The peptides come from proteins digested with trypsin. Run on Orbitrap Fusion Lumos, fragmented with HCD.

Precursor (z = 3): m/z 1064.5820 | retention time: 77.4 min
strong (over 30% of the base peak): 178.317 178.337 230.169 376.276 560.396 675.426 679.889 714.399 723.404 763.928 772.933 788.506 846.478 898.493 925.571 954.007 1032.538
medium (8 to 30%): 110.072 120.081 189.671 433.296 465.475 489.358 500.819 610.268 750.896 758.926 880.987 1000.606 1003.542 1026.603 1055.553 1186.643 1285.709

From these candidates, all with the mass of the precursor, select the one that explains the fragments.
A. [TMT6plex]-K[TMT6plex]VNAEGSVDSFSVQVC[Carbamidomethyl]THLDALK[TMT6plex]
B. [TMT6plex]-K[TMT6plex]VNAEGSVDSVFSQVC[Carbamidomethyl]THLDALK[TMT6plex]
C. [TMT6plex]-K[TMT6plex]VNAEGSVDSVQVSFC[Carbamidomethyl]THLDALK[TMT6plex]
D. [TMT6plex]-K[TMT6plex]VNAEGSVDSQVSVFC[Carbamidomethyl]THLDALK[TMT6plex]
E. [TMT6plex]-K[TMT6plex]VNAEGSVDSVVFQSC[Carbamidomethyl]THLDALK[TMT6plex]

The answer is B. b and y ions that find a matching peak: 15 for A, 18 for B, 14 for C, 13 for D and 14 for E.

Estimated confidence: very strong, 99%
Peak identities: 110.072: Imm-H, 120.081: Imm-F, 230.169: intact tag, 376.276: y1, 489.358: y2, 500.819: b5 2+, 560.396: y3, 675.426: y4, 679.889: b9 2+, 714.399: b10-H2O 2+, 723.404: b10 2+, 750.896: y11 2+, 763.928: b11-H2O 2+, 772.933: b11 2+, 788.506: y5, 846.478: b12 2+, 880.987: b13-H2O 2+, 925.571: y6, 954.007: b14 2+, 1000.606: b5, 1003.542: b15 2+, 1026.603: y7, 1186.643: y8, 1285.709: y9